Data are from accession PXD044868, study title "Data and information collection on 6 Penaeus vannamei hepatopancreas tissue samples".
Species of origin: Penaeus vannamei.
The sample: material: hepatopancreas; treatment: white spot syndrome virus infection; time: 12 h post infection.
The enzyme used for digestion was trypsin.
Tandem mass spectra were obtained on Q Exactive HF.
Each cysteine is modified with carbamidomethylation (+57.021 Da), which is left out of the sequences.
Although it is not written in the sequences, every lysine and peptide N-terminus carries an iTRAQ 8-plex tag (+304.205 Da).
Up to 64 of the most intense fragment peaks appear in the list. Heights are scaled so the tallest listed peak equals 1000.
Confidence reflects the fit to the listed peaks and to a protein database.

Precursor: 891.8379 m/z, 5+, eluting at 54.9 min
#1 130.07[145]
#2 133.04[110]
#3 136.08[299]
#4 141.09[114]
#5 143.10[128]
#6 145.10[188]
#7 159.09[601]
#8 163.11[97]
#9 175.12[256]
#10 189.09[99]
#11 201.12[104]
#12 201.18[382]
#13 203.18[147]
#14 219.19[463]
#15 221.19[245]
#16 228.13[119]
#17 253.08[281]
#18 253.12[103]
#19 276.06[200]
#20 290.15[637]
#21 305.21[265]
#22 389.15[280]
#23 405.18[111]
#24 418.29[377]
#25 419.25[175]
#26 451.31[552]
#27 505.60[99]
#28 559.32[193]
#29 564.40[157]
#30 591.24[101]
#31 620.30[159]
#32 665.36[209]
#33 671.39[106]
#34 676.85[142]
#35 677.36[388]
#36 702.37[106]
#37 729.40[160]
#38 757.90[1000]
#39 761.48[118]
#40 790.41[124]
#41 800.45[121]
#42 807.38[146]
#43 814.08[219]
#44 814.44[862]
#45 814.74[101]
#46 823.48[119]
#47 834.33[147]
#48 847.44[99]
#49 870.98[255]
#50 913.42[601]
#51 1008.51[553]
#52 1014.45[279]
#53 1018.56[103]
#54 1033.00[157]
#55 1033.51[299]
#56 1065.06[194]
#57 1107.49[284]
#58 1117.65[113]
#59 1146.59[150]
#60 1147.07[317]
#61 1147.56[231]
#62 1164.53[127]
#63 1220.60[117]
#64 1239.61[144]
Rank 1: IMRPTDVPDQGLLCDLLWSDPDKDTMGWGEN[+0.9840]DR
ID confidence: 0.99
PTMs: deamidation on N31
Elemental formula: C178[13C]14H300N50[15N]2O63S3
Calculated monoisotopic mass: 4454.1442 Da
Precursor mass error: +2.0 ppm
Intensity explained: 50%
Cleavages seen: 19 of 32
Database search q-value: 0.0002
From protein: Serine/threonine-protein phosphatase (C7M84_018562, A0A423SHB2)
Taxon: Penaeus vannamei
Precursor neutral mass: 4454.153 Da
Residues whose order the peaks leave open: M2-D6, P8-D9, C14-D15, S19-D20, P21-D22, K23-M26, G27-W28, G29-E30
Assigned peaks:
m/z 133.04: imm C(cam)
m/z 159.09: imm W
m/z 175.12: y_1+
m/z 276.06: CD internal
m/z 290.15: y_2+
m/z 389.15: LCD internal
m/z 405.18: y_3+
m/z 418.29: b_1+
m/z 559.32: b_7++
m/z 591.24: y_5+
m/z 665.36: b_9++
m/z 729.40: b_10++
m/z 757.90: b_11++
m/z 807.38: y_11++
m/z 814.44: b_12++
m/z 834.33: y_7+
m/z 870.98: b_13++
m/z 913.42: y_13++
m/z 1008.51: b_15++
m/z 1014.45: y_15++
m/z 1018.56: b_6+
m/z 1065.06: b_16++
m/z 1107.49: y_16++